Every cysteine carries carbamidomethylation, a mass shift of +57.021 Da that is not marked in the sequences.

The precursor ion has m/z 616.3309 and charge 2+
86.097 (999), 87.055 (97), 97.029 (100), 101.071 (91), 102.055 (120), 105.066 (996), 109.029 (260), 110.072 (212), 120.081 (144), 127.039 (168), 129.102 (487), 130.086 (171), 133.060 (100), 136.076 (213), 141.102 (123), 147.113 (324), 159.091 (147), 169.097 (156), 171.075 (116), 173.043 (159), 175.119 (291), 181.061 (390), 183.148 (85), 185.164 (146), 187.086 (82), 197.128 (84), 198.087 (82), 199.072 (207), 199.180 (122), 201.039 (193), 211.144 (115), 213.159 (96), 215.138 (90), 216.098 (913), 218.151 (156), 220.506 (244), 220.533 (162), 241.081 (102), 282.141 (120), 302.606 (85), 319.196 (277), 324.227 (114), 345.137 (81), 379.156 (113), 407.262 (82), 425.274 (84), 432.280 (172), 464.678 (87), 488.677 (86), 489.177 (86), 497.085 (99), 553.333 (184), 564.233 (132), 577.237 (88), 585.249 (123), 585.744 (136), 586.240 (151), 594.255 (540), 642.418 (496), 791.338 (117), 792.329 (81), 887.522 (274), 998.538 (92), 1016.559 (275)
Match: SQEGSTPLLTAK, probability 99%
Modifications: none
Formula: C52H90N14O20
Mass error: +1.4 ppm
Intensity explained: 42%
Protein match: Early transcribed membrane protein 10.1 (PF3D7_1001500, Q8IK21)
Position in protein: 95-106
Order not fixed by the main ion series: S1-Q2, G4-T6, P7-L8
Peak annotations:
86.097 999 imm L/I
87.055 97 none
97.029 100 none
101.071 91 imm Q
102.055 120 imm E
105.066 996 none
109.029 260 none
110.072 212 none
120.081 144 none
127.039 168 none
129.102 487 y1-H2O
130.086 171 y1-NH3
133.060 100 none
136.076 213 none
141.102 123 none
147.113 324 y1
159.091 147 none
169.097 156 none
171.075 116 none
173.043 159 none
175.119 291 none
181.061 390 none
183.148 85 none
185.164 146 none
187.086 82 none
197.128 84 none
198.087 82 b2-H2O
199.072 207 b2-NH3
199.180 122 none
201.039 193 none
211.144 115 none
213.159 96 none
215.138 90 none
216.098 913 b2
218.151 156 y2
220.506 244 none
220.533 162 none
241.081 102 none
282.141 120 none
302.606 85 none
319.196 277 y3
324.227 114 internal-PLL
345.137 81 b3
379.156 113 none
407.262 82 none
425.274 84 internal-TPLL
432.280 172 y4
464.678 87 none
488.677 86 none
489.177 86 none
497.085 99 none
553.333 184 none
564.233 132 none
577.237 88 none
585.249 123 none
585.744 136 none
586.240 151 none
594.255 540 none
642.418 496 y6
791.338 117 none
792.329 81 none
887.522 274 y9
998.538 92 y10-H2O
1016.559 275 y10

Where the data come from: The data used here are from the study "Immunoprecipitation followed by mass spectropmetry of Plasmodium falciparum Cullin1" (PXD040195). The sample originates from Plasmodium falciparum 3D7. The sample: material: parasite lysate (asexual erythrocytic stages); genotype: PfCullin-1 GFP knock-in; treatment: GFP-Trap immunoprecipitation; time: asynchronous culture; medium: RPMI 1640-albumax with human erythrocytes; extract: GFP-Trap eluate, in-gel tryptic digest. Protease used: trypsin. Recorded with HCD fragmentation (instrument: Q Exactive HF).